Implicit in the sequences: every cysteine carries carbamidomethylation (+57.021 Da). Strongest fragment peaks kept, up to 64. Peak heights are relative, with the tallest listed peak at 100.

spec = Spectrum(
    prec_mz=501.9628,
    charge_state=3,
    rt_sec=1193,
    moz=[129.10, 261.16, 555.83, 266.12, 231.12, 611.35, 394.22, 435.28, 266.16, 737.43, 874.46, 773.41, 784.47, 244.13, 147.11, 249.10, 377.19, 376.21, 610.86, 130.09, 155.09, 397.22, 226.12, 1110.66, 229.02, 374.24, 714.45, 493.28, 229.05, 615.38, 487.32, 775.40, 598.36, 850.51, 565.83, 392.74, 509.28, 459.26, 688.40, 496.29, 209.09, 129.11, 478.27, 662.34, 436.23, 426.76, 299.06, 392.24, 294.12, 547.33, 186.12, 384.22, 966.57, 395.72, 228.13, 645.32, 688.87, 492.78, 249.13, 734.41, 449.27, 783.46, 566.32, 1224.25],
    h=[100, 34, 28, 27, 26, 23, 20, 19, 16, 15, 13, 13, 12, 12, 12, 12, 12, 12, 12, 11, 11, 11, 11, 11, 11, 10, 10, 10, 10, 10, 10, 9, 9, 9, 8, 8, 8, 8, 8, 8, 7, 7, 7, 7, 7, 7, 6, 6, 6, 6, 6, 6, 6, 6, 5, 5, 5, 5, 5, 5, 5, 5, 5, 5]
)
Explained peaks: y1-H2O = 129.10 | y2 = 261.16 | y11^2+ = 555.83 | internal-HQ = 266.12 | y12-NH3^2+ = 611.35 | b3 = 394.22 | b2 = 266.16 | b8-NH3 = 773.41 | y2-NH3 = 244.13 | y1 = 147.11 | b3-NH3 = 377.19 | b3-H2O = 376.21 | y1-NH3 = 130.09 | internal-PGGGK = 397.22 | internal-QP = 226.12 | y11 = 1110.66 | y3 = 374.24 | y6 = 714.45 | y5 = 615.38 | y4 = 487.32 | y5-NH3 = 598.36 | b11^2+ = 565.83 | b10^2+ = 509.28 | y13^3+ = 459.26 | y13^2+ = 688.40 | p-NH3^3+ = 496.29 | b7 = 662.34 | y11-NH3^2+ = 547.33 | internal-GK = 186.12 | b8^2+ = 395.72 | internal-VQ = 228.13 | b7-NH3 = 645.32 | b2-NH3 = 249.13
Proposed peptides:
#1 KHQPGGGKVQIINK (99%)
Theoretical neutral mass: 1502.8681 Da; Precursor mass error: -1.0 ppm; Cleavages seen: 10 of 13; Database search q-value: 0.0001; Protein: Microtubule-associated protein tau (MAPT, P10636); Position in protein: 584-597; Organism: Homo sapiens; Order taken from the database: P4-G7

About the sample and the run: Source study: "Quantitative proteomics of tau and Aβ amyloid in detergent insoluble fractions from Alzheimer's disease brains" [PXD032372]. Sample source (organism): Homo sapiens. Conditions of this sample: material: frontal cortex; clinical group: Alzheimer's disease. The peptides come from proteins digested with Lys-N. Mass spectrometer Orbitrap Eclipse, fragmentation HCD.